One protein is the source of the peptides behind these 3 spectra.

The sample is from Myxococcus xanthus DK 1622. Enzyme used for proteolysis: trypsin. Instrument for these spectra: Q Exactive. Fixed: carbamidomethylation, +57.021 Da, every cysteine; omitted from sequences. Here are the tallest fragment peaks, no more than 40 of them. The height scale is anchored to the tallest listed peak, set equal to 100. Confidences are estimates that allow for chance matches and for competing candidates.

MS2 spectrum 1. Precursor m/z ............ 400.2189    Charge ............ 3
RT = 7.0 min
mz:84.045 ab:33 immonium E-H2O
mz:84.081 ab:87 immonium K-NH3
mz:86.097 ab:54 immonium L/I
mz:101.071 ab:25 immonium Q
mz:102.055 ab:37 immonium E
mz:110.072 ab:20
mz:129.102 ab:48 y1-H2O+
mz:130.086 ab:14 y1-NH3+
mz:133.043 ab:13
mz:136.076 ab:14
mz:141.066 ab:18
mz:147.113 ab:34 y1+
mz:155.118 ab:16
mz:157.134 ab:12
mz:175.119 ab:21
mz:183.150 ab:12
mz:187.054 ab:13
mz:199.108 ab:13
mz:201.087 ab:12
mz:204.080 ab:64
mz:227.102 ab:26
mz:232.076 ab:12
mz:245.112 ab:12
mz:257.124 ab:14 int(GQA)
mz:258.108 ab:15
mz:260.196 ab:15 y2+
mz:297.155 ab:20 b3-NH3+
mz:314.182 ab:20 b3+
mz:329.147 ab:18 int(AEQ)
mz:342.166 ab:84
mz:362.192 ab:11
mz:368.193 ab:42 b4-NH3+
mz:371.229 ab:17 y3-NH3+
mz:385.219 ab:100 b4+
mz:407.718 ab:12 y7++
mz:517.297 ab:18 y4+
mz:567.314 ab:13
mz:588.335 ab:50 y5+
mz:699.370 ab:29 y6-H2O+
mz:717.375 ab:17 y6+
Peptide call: KGQAPEAEQLK
ID confidence: near certain, 99%
Lower-ranked matches: n/a

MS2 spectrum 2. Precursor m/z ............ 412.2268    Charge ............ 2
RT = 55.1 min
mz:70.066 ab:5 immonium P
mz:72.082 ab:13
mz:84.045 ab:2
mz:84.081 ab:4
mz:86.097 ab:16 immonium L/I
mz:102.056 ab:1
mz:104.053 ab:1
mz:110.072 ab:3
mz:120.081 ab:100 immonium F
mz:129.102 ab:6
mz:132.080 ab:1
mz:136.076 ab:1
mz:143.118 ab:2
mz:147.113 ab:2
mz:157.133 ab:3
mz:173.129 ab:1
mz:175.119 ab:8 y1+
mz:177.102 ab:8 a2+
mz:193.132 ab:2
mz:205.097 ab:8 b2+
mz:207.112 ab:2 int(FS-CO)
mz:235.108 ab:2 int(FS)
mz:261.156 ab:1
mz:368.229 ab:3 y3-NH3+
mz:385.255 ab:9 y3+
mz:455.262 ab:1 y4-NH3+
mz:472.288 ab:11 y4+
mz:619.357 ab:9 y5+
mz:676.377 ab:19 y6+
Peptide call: FGFSPLR
ID confidence: near certain, 99%
Lower-ranked matches: n/a

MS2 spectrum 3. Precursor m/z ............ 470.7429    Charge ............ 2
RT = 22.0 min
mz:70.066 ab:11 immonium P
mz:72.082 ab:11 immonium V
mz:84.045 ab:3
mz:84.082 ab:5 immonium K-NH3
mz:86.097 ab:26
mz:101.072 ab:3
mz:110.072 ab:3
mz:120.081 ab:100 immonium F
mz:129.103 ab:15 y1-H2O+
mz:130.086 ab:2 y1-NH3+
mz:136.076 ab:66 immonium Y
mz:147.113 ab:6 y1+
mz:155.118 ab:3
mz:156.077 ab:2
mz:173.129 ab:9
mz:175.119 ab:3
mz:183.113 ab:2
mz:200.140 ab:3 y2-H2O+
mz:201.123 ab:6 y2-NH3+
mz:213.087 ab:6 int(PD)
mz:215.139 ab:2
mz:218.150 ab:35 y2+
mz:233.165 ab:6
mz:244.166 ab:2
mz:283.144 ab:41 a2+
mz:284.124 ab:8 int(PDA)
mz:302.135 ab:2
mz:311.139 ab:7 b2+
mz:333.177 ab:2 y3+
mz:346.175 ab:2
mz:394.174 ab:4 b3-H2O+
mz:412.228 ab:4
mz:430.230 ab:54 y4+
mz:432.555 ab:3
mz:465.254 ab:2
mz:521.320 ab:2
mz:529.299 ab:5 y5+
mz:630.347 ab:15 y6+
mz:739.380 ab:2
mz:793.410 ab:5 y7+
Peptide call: FYTVPDAK
ID confidence: near certain, 99%
Lower-ranked matches: n/a

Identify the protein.
Probable cation:acetate symporter ActP (MXAN_5858, Q1D028).

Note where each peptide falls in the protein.
FGFSPLR (212-218), FYTVPDAK (265-272), KGQAPEAEQLK (369-379).

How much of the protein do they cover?
The protein has 544 residues and they cover 26 of them (5%).